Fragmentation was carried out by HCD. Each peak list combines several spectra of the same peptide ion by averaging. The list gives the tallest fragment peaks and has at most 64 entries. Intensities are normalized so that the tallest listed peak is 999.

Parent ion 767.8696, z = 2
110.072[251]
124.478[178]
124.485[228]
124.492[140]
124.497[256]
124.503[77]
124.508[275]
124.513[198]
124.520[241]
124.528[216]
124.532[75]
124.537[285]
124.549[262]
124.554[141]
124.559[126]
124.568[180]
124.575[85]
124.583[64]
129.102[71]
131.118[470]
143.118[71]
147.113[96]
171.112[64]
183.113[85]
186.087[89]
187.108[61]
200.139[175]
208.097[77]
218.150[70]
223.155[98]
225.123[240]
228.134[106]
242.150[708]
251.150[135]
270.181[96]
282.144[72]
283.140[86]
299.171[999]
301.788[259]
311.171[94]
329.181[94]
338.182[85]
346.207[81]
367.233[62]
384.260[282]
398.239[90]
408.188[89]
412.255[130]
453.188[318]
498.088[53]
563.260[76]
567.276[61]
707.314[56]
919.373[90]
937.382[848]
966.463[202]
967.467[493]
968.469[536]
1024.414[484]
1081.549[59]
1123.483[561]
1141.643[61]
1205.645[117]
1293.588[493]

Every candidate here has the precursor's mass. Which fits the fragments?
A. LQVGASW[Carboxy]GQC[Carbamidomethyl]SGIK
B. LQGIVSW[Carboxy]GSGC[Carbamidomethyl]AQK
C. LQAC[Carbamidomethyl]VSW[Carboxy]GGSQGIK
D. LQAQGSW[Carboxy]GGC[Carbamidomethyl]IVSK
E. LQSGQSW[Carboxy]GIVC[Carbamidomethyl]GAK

Candidate B. b and y ions matched in the spectrum: 4 for A, 11 for B, 3 for C, 3 for D and 5 for E.

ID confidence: 0.98
Annotation: y1+ = 147.113, y3+ = 346.207, y5+ = 563.260, y7+ = 707.314, y8+ = 937.382, y9+ = 1024.414, y10+ = 1123.483, y12+ = 1293.588, b2+ = 242.150, b3+ = 299.171, b4+ = 412.255, y1-H2O+ = 129.102, y3-NH3+ = 329.181, y8-H2O+ = 919.373, b2-NH3+ = 225.123, b3-NH3+ = 282.144, a4+ = 384.260, int. GIV = 270.181, int. QGIV = 398.239